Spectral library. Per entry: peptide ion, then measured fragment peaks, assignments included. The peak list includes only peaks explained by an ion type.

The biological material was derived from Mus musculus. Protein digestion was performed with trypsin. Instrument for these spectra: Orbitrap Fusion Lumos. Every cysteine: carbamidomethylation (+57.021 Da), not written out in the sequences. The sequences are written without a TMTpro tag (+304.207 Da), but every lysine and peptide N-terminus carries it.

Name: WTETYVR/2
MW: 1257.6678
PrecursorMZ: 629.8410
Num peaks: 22
136.076 60 immonium Y
158.092 15 y1-NH3
159.091 17 immonium W
175.119 100 y1
257.161 28 y2-NH3
274.187 15 y2
305.214 24 whole tag
314.134 15 internal TET-H2O
332.145 14 internal TET
420.224 11 y3-NH3
437.251 13 y3
463.299 12 a1
491.293 20 b1
538.298 58 y4
592.341 15 b2
667.341 9 y5
721.383 35 b3
768.388 18 y6
804.421 20 b4-H2O
822.431 33 b4
985.492 10 b5
1258.675 36 prec
Probability: 0.99

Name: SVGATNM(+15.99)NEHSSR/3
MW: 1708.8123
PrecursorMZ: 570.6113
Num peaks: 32
110.071 19 immonium H
158.092 7 y1-NH3
175.119 34 y1
198.087 8 internal TN-H2O
216.098 7 internal TN
243.624 15 y4 2+
262.151 15 y2
299.140 7 y5-H2O 2+
305.214 12 whole tag
349.183 48 y3
392.246 39 b1
463.320 7 a2
469.215 7 y4-NH3
486.241 58 y4
491.314 30 b2
548.336 100 b3
591.378 20 a4
597.273 15 y5-H2O
615.284 26 y5
619.373 78 b4
702.409 20 b5-H2O
712.299 11 y6-NH3
720.420 25 b5
729.326 49 y6
812.363 36 y7-CH4SO
834.462 20 b6
876.361 7 y7
926.405 30 y8-CH4SO
990.404 6 y8
1027.452 12 y9-CH4SO
1155.510 19 y11-CH4SO
1219.515 7 y11
Probability: 0.99

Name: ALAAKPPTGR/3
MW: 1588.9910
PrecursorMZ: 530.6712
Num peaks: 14
158.092 23 y1-NH3
175.119 100 y1
232.140 24 y2
305.214 100 whole tag
376.251 30 b1
489.335 17 b2
510.267 44 y5-NH3
527.293 70 y5
560.370 21 b3
631.409 16 b4
1063.712 34 b5
1101.669 18 y8
1214.751 14 y9
1589.999 51 prec
Probability: 0.99

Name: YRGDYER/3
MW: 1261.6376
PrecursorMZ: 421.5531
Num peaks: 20
112.087 6 immonium R-NH3
136.075 100 immonium Y
157.108 2 y1-H2O
158.092 7 y1-NH3
175.119 31 y1
265.118 9 internal YE-CO
287.135 3 y2-NH3
293.113 4 internal YE
304.161 3 y2
305.214 11 whole tag
440.283 3 a1
450.198 3 y3-NH3
467.225 24 y3
468.278 5 b1
582.252 4 y4
621.264 2 y5-H2O
622.246 2 y5-NH3
639.273 15 y5
778.347 8 y6-NH3
796.427 10 b4
Probability: 0.99

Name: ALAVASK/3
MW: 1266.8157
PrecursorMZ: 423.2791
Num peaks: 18
143.118 3 internal AV-CO
159.076 2 internal AS
171.112 2 internal AV
269.679 2 y2 2+
305.214 16 whole tag
348.256 7 a1
376.251 44 b1
451.319 36 y1
461.340 8 a2
489.335 70 b2
520.341 2 y2-H2O
532.377 9 a3
538.351 33 y2
560.372 100 b3
591.378 5 y3-H2O
609.388 19 y3
631.445 4 a4
659.440 14 b4
Probability: 0.99

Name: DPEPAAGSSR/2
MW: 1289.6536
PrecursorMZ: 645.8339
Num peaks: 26
112.087 1 immonium R-NH3
145.061 2 internal GS
158.092 2 y1-NH3
169.097 2 internal PA
175.119 7 y1
199.108 1 internal PE-CO
227.102 3 internal PE
240.134 3 internal PAA
245.124 2 y2-NH3
262.151 1 y2
297.155 2 internal PAAG
305.214 3 whole tag
384.187 1 internal PAAGS
389.178 1 y4-NH3
395.192 2 internal PEPA
406.204 2 y4
420.241 20 b1
460.216 2 y5-NH3
466.229 2 internal PEPAA
477.241 2 y5
618.341 2 a3
628.304 6 y7-NH3
814.425 2 b5
853.415 5 y9-H2O
854.399 4 y9-NH3
871.425 100 y9
Probability: 0.99